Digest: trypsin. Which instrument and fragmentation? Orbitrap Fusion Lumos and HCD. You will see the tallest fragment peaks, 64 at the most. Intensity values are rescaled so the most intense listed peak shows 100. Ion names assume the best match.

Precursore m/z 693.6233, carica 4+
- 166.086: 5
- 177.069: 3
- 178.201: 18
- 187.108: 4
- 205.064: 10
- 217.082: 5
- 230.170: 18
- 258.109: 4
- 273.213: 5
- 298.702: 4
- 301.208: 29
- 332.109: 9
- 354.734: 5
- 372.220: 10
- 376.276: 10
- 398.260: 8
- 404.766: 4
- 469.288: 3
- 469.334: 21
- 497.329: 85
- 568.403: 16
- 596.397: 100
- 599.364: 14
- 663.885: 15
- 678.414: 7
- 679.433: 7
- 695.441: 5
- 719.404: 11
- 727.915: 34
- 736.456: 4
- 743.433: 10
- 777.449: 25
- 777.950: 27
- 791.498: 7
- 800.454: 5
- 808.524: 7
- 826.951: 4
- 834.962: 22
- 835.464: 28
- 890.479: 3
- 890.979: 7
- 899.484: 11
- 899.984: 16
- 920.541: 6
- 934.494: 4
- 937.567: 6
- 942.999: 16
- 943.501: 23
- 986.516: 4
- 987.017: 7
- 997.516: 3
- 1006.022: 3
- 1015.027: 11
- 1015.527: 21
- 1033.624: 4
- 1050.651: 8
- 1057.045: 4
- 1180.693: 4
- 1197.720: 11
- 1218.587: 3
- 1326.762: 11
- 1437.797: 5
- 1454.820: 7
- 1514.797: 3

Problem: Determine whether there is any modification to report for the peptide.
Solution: Yes. On the peptide: a TMT 6/10/11-plex tag on the N-terminus, oxidation on M5 and a TMT 6/10/11-plex tag on K20.

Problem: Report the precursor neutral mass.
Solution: In daltons, 2770.464, from (m/z − 1.00728) × 4.

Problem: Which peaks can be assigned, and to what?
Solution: {"M[Oxidation]G-CO internal": 177.069, "M[Oxidation]G internal": 205.064, "SE internal": 217.082, "tag ion": 230.170, "QE internal": 258.109, "a1": 273.213, "b1": 301.208, "SED internal": 332.109, "y1": 376.276, "b2": 398.260, "y4^2+": 404.766, "y5^2+": 469.288, "a3": 469.334, "b3": 497.329, "a4": 568.403, "b4": 596.397, "y7^2+": 599.364, "y8^2+": 663.885, "y3-NH3": 678.414, "b5-CH4SO": 679.433, "y3": 695.441, "y9-NH3^2+": 719.404, "y9^2+": 727.915, "b6-CH4SO": 736.456, "b5": 743.433, "y10^2+": 777.449, "y10^2+ iso1": 777.950, "y4-NH3": 791.498, "b6": 800.454, "y4": 808.524, "y11^2+": 834.962, "y11^2+ iso1": 835.464, "y12-H2O^2+": 890.479, "y12-NH3^2+": 890.979, "y12^2+": 899.484, "y12^2+ iso1": 899.984, "y5-NH3": 920.541, "y13-NH3^2+": 934.494, "y5": 937.567, "y13^2+": 942.999, "y13^2+ iso1": 943.501, "y14^2+": 986.516, "y14^2+ iso1": 987.017, "y15-H2O^2+": 1006.022, "y15^2+": 1015.027, "y15^2+ iso1": 1015.527, "y6-NH3": 1033.624, "y6": 1050.651, "y7-NH3": 1180.693, "y7": 1197.720, "b10": 1218.587, "y8": 1326.762, "y9-NH3": 1437.797, "y9": 1454.820}

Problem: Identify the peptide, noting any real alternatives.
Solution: [TMT6plex]-APVVM[Oxidation]GSSEDVQEFLEIYRK[TMT6plex]
Reliability: very strong, 99%

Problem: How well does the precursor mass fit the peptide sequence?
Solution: The calculated m/z comes out at 693.6227, for an error of +0.9 ppm.

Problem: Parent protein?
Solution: Fructose-1,6-bisphosphatase 1 (Fbp1, Q9QXD6), residues 315 to 334.

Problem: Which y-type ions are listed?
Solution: y1, y3, y4, y5, y6, y7, y8, y9, y10, y11, y12, y13, y14 and y15.